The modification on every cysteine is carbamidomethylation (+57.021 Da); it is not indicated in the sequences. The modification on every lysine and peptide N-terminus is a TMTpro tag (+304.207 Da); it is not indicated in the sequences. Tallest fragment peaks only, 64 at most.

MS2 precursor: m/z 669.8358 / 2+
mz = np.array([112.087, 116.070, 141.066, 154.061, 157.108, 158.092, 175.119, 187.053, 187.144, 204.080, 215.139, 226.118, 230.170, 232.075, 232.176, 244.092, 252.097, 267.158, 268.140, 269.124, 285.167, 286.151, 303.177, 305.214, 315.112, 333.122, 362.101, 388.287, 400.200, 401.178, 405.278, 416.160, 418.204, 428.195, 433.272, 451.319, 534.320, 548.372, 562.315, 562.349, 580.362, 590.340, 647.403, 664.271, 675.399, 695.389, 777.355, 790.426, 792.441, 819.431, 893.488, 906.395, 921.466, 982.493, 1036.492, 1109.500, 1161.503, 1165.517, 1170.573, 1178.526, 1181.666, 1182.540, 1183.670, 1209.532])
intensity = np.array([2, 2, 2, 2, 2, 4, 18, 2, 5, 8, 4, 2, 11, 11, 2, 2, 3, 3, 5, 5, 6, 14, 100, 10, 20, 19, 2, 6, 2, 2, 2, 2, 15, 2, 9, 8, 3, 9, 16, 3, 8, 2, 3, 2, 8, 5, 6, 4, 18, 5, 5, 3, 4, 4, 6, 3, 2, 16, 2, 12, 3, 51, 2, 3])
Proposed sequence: QEIMDDQR (99%)
Elemental formula: C48[13C]7H92N14[15N]2O20S | Precursor error: +0.0 ppm | Explained intensity: 46% | Organism: Mus musculus | Precursor neutral mass: 1337.657 Da | Residues whose order the peaks leave open: M4-D5
Marked peaks: {"112.087": "imm. R-NH3", "157.108": "y1-H2O", "158.092": "y1-NH3", "175.119": "y1", "244.092": "DQ internal", "285.167": "y2-H2O", "286.151": "y2-NH3", "303.177": "y2", "305.214": "cleaved tag", "362.101": "MDD internal", "401.178": "y3-NH3", "405.278": "a1", "418.204": "y3", "433.272": "b1", "534.320": "a2", "562.315": "b2", "647.403": "a3", "664.271": "y5", "675.399": "b3", "777.355": "y6", "906.395": "y7", "921.466": "b5", "1036.492": "b6"}

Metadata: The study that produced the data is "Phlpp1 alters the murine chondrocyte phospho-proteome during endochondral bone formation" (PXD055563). The sample was sourced from Mus musculus. The sample: material: chondrocytes; extract: total protein (unenriched); fraction: 09. The peptides result from digestion with trypsin. Data acquired on Orbitrap Fusion Lumos.